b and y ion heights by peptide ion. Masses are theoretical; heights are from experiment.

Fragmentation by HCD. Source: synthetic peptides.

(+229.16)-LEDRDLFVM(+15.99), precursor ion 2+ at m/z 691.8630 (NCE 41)
166.053	295	y1
265.122	98	y2
343.254	246	b1
372.216	131	b4 2+
429.730	999	b5 2+
472.297	377	b2
486.272	246	b6 2+
559.806	459	b7 2+
587.324	540	b3
609.340	147	b8 2+
743.425	65	b4
858.452	98	b5
971.536	98	b6
1118.604	115	b7

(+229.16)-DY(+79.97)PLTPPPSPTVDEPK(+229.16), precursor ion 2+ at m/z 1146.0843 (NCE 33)
345.197	210	b1
376.276	130	y1
473.328	859	y2
588.227	490	b2
599.829	20	y9 2+
602.371	480	y3
648.356	100	y10 2+
685.280	50	b3
696.882	200	y11 2+
717.398	130	y4
798.364	320	b4
816.466	40	y5
899.411	310	b5
917.514	30	y6
996.464	50	b6
1014.567	260	y7
1093.517	20	b7
1101.599	50	y8
1198.652	200	y9
1295.704	280	y10
1392.757	999	y11
1493.805	40	y12
1689.797	30	b13
1703.942	40	y14

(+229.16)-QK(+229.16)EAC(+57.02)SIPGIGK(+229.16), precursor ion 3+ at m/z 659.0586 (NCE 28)
350.731	290	y5 2+
358.229	10	b1
376.276	20	y1
407.273	10	y6 2+
422.768	40	b3 2+
433.297	110	y2
458.287	30	b4 2+
538.302	70	b5 2+
546.381	30	y3
581.818	410	b6 2+
603.403	90	y4
638.360	999	b7 2+
686.887	20	b8 2+
700.456	719	y5
715.397	50	b9 2+
771.939	40	b10 2+
809.474	10	y11 2+
813.540	10	y6
900.572	10	y7
1162.629	20	b6
1275.713	50	b7

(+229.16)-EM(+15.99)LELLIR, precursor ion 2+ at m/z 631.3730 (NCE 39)
175.119	999	y1
288.203	70	y2
359.213	290	b1
401.287	50	y3
506.248	60	b2
514.371	310	y4
619.332	50	b3
643.414	70	y5
748.375	160	b4
756.498	90	y6
861.459	140	b5
903.533	10	y7
974.543	80	b6
1087.627	10	b7

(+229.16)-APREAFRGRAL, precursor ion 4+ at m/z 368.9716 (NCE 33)
132.102	90	y1
203.139	60	y2
277.684	150	b3 2+
286.685	50	y5 2+
301.207	999	b1
342.206	270	b4 2+
353.208	140	b7 3+
359.240	30	y3
360.219	80	y6 2+
372.215	90	b8 3+
377.724	400	b5 2+
391.560	180	y10 3+
395.738	350	y7 2+
416.262	380	y4
424.249	90	b9 3+
447.928	60	b10 3+
451.258	300	b6 2+
460.259	669	y8 2+
538.310	30	y9 2+
557.820	100	b8 2+